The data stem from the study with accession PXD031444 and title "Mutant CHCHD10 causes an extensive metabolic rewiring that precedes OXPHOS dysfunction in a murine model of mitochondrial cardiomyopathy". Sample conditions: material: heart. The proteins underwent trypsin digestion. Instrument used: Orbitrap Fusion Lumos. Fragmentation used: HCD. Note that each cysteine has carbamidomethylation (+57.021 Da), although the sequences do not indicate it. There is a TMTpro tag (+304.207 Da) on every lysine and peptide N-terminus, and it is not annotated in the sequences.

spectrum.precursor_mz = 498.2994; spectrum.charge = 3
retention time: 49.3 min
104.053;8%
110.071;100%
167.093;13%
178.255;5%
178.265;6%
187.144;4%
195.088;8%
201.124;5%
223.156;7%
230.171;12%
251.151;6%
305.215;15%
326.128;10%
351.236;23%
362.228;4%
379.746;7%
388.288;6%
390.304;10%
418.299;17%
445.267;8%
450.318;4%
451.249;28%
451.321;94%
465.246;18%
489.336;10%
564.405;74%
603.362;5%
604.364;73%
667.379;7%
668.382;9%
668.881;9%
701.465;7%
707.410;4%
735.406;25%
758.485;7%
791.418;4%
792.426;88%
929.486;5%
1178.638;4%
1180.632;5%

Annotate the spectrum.
104.053 is imm. M, 110.071 is imm. H, 167.093 is int. GH-CO, 195.088 is int. GH, 223.156 is int. HL-CO, 251.151 is int. HL, 305.215 is whole tag, 326.128 is int. MGH, 351.236 is y3^2+, 379.746 is y4^2+, 390.304 is a1, 418.299 is b1, 445.267 is y5^2+, 451.321 is y1, 465.246 is b6^2+, 489.336 is b2, 564.405 is y2, 604.364 is b3, 701.465 is y3, 707.410 is a4, 735.406 is b4, 758.485 is y4, 792.426 is b5, 929.486 is b6

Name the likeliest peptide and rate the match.
1. IADMGHLK: 99%

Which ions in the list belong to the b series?
b1, b2, b3, b4, b5 and b6.

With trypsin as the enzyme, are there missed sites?
Zero.

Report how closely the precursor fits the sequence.
By calculation the m/z is 498.2982, which means an error of +2.3 ppm.